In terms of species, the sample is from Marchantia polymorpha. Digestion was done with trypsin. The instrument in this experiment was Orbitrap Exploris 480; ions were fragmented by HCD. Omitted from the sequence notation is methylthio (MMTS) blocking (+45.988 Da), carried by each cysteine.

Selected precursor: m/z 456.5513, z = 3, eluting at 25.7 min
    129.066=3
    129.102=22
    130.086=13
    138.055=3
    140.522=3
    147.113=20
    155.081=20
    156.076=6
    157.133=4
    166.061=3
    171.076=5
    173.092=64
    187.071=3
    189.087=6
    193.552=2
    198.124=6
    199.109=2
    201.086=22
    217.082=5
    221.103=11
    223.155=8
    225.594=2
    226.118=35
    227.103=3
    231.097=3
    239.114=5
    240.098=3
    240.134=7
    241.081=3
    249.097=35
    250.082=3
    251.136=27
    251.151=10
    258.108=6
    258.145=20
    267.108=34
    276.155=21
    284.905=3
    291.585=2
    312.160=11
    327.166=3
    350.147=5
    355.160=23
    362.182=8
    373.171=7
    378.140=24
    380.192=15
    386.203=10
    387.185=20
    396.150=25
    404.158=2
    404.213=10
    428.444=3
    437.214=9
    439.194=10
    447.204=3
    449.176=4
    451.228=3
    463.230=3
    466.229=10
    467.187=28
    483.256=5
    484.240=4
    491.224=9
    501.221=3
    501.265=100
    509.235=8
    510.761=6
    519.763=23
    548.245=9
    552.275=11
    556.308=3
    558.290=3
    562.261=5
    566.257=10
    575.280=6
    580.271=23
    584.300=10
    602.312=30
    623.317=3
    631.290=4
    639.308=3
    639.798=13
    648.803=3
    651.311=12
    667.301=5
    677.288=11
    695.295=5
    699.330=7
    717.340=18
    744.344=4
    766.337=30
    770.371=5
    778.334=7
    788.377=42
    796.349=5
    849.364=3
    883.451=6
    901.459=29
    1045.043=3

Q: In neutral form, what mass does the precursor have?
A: Result 1366.632 Da; calc: (m/z − 1.00728) × 3.

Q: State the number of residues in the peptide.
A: It has 12 residues.

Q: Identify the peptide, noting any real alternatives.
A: AEEHLADTPQEK [0.99]

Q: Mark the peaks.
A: y1-H2O 129.102, y1-NH3 130.086, y1 147.113, a2 173.092, int(AD) 187.071, int(DT-CO) 189.087, int(PQ-CO) 198.124, int(TP) 199.109, b2 201.086, int(DT) 217.082, int(HL-CO) 223.155, int(PQ) 226.118, int(EH-CO) 239.114, int(QE-H2O) 240.098, int(EH-H2O) 249.097, y4 2+ 251.136, int(HL) 251.151, int(QE) 258.108, y2-H2O 258.145, int(EH) 267.108, y2 276.155, int(TPQ) 327.166, int(PQE) 355.160, int(EHL-H2O) 362.182, int(EEH-H2O) 378.140, int(EHL) 380.192, y3-H2O 386.203, y3-NH3 387.185, int(EEH) 396.150, y3 404.213, int(HLAD) 437.214, a4 439.194, b4-H2O 449.176, int(EHLA) 451.228, b4 467.187, y4-H2O 483.256, y4-NH3 484.240, y4 501.265, int(EEHL) 509.235, y9-H2O 2+ 510.761, y9 2+ 519.763, a5 552.275, b5-H2O 562.261, y10-H2O 2+ 575.280, b5 580.271, y5-H2O 584.300, y5 602.312, a6 623.317, y11-H2O 2+ 639.798, y11 2+ 648.803, b6 651.311, y6-H2O 699.330, y6 717.340, b7 766.337, y7-H2O 770.371, y7 788.377, b8-H2O 849.364, y8-H2O 883.451, y8 901.459

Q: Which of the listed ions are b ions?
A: b2, b4, b5, b6 and b7.